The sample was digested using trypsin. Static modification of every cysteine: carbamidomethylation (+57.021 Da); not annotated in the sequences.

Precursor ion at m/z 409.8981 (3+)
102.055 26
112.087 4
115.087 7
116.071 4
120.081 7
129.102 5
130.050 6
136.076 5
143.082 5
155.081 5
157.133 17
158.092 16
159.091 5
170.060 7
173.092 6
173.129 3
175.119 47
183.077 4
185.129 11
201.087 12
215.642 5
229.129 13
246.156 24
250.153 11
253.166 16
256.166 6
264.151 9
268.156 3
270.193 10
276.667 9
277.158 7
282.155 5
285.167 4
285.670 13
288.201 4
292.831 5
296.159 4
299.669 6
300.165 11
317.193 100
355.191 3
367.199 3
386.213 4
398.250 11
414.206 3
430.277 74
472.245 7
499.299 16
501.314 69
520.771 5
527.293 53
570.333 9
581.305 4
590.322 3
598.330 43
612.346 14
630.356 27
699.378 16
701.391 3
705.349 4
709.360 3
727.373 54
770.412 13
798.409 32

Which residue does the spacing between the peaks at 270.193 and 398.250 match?
The step is 128.057; glutamine (Q) has residue mass 128.059 and matches it.

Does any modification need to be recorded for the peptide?
Nope.

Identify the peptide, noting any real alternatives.
LRQEAEALAAR
Confidence in the match: high, 99%
Alternative assignments: nothing close

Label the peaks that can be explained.
102.055 immonium E, 112.087 immonium R-NH3, 115.087 internal AA-CO, 143.082 internal AA, 157.133 internal AL-CO, 158.092 y1-NH3, 173.092 internal EA-CO, 175.119 y1, 183.077 internal EA-H2O, 185.129 internal AL, 201.087 internal EA, 215.642 y4^2, 229.129 y2-NH3, 246.156 y2, 253.166 b2-NH3, 256.166 internal ALA, 264.151 b4^2, 270.193 b2, 285.167 internal RQ, 299.669 b5^2, 300.165 y3-NH3, 317.193 y3, 398.250 b3, 414.206 internal RQE, 430.277 y4, 499.299 a4, 501.314 y5, 527.293 b4, 570.333 a5, 581.305 b5-NH3, 598.330 b5, 612.346 y6-H2O, 630.356 y6, 699.378 a6, 701.391 y7, 709.360 b6-H2O, 727.373 b6, 770.412 a7, 798.409 b7

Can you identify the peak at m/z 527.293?
The identity of the m/z 527.293 peak is b4: the first 4 residues (LRQE), charge 1+.

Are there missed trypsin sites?
The peptide has 1, after R2.

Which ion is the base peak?
m/z 317.193 corresponds to y3, i.e. the last 3 residues (AAR), charge 1+.

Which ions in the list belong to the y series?
y1, y2, y3, y4, y5, y6 and y7.